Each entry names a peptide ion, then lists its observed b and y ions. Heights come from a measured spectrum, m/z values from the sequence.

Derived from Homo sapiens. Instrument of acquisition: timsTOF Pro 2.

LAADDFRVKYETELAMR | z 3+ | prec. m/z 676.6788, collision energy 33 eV
> 306.159 14 y2;
> 371.193 10 b4;
> 377.197 12 y3;
> 486.219 5 b5;
> 490.281 30 y4;
> 508.780 11 b9++;
> 570.790 27 y9++;
> 590.311 5 b10++;
> 619.323 15 y5;
> 620.324 13 y10++;
> 654.833 29 b11++;
> 698.374 12 y11++;
> 720.371 24 y6;
> 771.909 100 y12++;
> 789.389 5 b7;
> 829.422 26 y13++;
> 849.413 12 y7;
> 886.935 35 y14++;
> 888.457 12 b8;
> 922.454 66 y15++;
> 957.973 70 y16++;
> 1012.477 40 y8;
> 1016.552 5 b9;
> 1140.572 18 y9;
> 1239.640 16 y10

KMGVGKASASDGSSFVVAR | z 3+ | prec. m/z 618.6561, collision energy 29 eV
> 345.224 12 y3;
> 380.213 18 b8++;
> 416.233 40 b4;
> 444.293 41 y4;
> 459.247 23 b10++;
> 473.254 63 b5;
> 516.761 19 b11++;
> 588.788 55 b13++;
> 591.361 49 y5;
> 591.791 31 y12++;
> 601.349 9 b6;
> 632.304 22 b14++;
> 672.386 51 b7;
> 678.393 100 y6;
> 719.868 48 y15++;
> 755.372 9 b16++;
> 759.418 10 b8;
> 765.425 9 y7;
> 797.913 35 y17++;
> 822.447 48 y8;
> 830.455 34 b9;
> 863.433 62 y18++;
> 937.474 36 y9;
> 1024.506 34 y10;
> 1095.543 9 y11;
> 1176.568 9 b13;
> 1182.575 59 y12;
> 1253.612 9 y13;
> 1263.600 18 b14;
> 1438.729 9 y15

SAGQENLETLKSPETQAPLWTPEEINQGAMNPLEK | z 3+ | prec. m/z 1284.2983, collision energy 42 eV
> 486.292 36 y4;
> 600.335 100 y5;
> 835.906 38 y15++;
> 892.937 16 b17++;
> 930.416 36 b9;
> 1034.014 48 y18++;
> 1043.500 65 b10;
> 1091.045 17 b20++;
> 1101.536 70 y10;
> 1133.562 97 y20++;
> 1141.569 35 b21++;
> 1190.095 41 b22++;
> 1214.620 22 y11;
> 1340.650 36 y24++;
> 1569.758 36 y14;
> 1670.805 33 y15

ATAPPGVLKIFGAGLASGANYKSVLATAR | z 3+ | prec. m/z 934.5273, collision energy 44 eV
> 347.204 18 y3;
> 418.241 68 y4;
> 418.255 85 b9++;
> 423.264 68 y8++;
> 531.325 67 y5;
> 561.817 58 y10++;
> 594.325 32 b7;
> 597.336 39 y11++;
> 625.846 15 y12++;
> 707.409 44 b8;
> 717.425 32 y7;
> 789.934 17 y16++;
> 845.520 91 y8;
> 853.963 64 y18++;
> 897.499 89 b20++;
> 927.497 55 y19++;
> 948.588 42 b10;
> 984.039 83 y20++;
> 1008.584 83 y9;
> 1104.629 47 y22++;
> 1122.627 100 y10;
> 1182.674 15 y24++;
> 1228.189 79 b26++;
> 1231.200 59 y25++;
> 1250.685 33 y12;
> 1279.726 36 y26++;
> 1280.736 38 b14;
> 1408.754 33 y14

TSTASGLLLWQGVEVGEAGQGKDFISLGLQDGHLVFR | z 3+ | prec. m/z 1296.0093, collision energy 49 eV
> 421.256 95 y3;
> 448.204 27 b5;
> 618.309 27 b7;
> 844.477 25 b9;
> 1158.615 100 b11;
> 1364.706 82 y26++;
> 1521.775 61 y28++;
> 1522.290 48 b30++;
> 1578.317 23 y29++;
> 1579.804 64 b31++

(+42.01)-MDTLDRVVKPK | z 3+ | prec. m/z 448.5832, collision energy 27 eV
> 244.166 19 y2;
> 363.753 26 y6++;
> 372.261 21 y3;
> 421.266 20 y7++;
> 477.808 19 y8++;
> 528.332 4 y9++;
> 585.846 100 y10++;
> 726.498 11 y6;
> 774.345 6 b6;
> 841.525 5 y7;
> 954.609 5 y8

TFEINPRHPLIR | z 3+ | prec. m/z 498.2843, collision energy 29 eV
> 249.123 80 b2;
> 288.203 36 y2;
> 318.203 37 y5++;
> 378.166 16 b3;
> 401.287 41 y3;
> 444.780 59 y7++;
> 491.250 42 b4;
> 498.340 45 y4;
> 501.801 53 y8++;
> 558.343 100 y9++;
> 622.865 72 y10++;
> 635.399 29 y5;
> 696.399 63 y11++;
> 858.447 17 b7;
> 888.553 10 y7;
> 995.506 9 b8

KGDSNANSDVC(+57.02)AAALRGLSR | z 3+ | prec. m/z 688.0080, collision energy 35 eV
> 301.151 46 b3;
> 375.235 9 y3;
> 388.183 10 b4;
> 422.262 21 y8++;
> 432.257 86 y4;
> 457.780 20 y9++;
> 573.263 39 b6;
> 587.330 63 y11++;
> 588.358 60 y5;
> 644.843 10 y12++;
> 688.359 100 y13++;
> 745.381 10 y14++;
> 780.899 71 y15++;
> 881.437 27 y17++;
> 889.365 12 b9;
> 938.950 37 y18++;
> 944.453 74 b19++;
> 967.461 45 y19++;
> 1074.584 59 y10

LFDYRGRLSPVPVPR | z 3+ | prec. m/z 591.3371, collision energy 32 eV
> 261.160 64 b2;
> 272.172 27 y2;
> 332.711 12 y6++;
> 454.741 63 b7++;
> 468.293 100 y4;
> 539.330 29 y10++;
> 554.799 60 b9++;
> 567.361 26 y5;
> 652.859 58 b11++;
> 664.414 45 y6;
> 695.351 12 b5;
> 698.912 53 y12++;
> 701.385 60 b12++;
> 751.446 38 y7;
> 864.530 13 y8

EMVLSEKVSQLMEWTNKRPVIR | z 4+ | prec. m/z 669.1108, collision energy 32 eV
> 261.090 56 b2;
> 492.309 53 y8++;
> 585.349 100 y9++;
> 649.870 68 y10++;
> 688.352 27 b12++;
> 715.390 27 y11++;
> 771.932 35 y12++;
> 817.412 15 b7;
> 835.962 82 y13++;
> 879.478 31 y14++;
> 929.012 17 y15++;
> 993.059 32 y16++;
> 1017.505 45 b17++;
> 1101.097 14 y18++

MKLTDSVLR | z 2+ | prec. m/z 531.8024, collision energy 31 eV
> 288.203 29 y2;
> 373.227 51 b3;
> 474.303 25 y4;
> 589.330 26 y5;
> 690.378 25 y6;
> 803.462 100 y7;
> 888.486 14 b8

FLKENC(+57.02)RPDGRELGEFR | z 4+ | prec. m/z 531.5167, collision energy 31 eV
> 322.187 70 y2;
> 482.254 100 y8++;
> 518.297 89 b4;
> 588.294 56 y10++;
> 666.344 46 y11++

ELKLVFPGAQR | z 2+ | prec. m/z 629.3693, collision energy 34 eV
> 371.229 15 b3;
> 431.236 34 y4;
> 484.313 49 b4;
> 528.289 100 y5;
> 583.381 55 b5;
> 675.357 71 y6;
> 774.426 39 y7;
> 887.510 35 y8;
> 1015.605 23 y9